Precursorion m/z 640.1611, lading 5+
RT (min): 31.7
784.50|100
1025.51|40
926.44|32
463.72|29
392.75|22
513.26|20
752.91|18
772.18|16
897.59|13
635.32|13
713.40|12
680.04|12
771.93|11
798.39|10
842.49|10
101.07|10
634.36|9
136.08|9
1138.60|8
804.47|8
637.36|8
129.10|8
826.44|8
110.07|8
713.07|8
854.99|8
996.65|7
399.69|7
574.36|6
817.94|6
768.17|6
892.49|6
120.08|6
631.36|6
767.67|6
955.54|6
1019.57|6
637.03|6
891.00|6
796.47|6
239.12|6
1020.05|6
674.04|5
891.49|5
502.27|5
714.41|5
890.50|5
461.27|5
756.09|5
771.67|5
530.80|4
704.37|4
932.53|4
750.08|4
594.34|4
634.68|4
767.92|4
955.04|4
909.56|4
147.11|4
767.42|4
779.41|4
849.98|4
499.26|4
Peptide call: LGGIGHVVAQQVEEATGKETRVTILGHLQR - probable
PTMs: none
Formula: C138H234N44O43
Theoretical neutral mass: 3195.7476 Da
Mass error: +6.7 ppm
Share of listed intensity explained: 18%
Residues whose order the peaks leave open: L1-V7, V8-A9, T16-R30
Peak assignments: 854.99 = y15^2+, 890.50 = y16^2+, 955.04 = y17^2+, 637.03 = y17^3+, 1019.57 = y18^2+, 680.04 = y18^3+, 713.07 = y19^3+, 634.36 = b7, 804.47 = b9, 932.53 = b10, 530.80 = b11^2+, 101.07 = imm(Q), 110.07 = imm(H), 713.40 = y19^3+ isotope, 891.00 = y16^2+ isotope, 955.54 = y17^2+ isotope

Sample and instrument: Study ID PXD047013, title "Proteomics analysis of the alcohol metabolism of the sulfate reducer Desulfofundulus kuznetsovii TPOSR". Organism: Desulfofundulus sp. TPOSR. Conditions of this sample: strain: TPOSR (DSM 110707); genome: GCF_011393055.1; material: cells; treatment: lactate (20 mM) as electron donor; time: mid-exponential phase. Protease used: trypsin. Fragmentation: HCD; instrument: Orbitrap Exploris 480.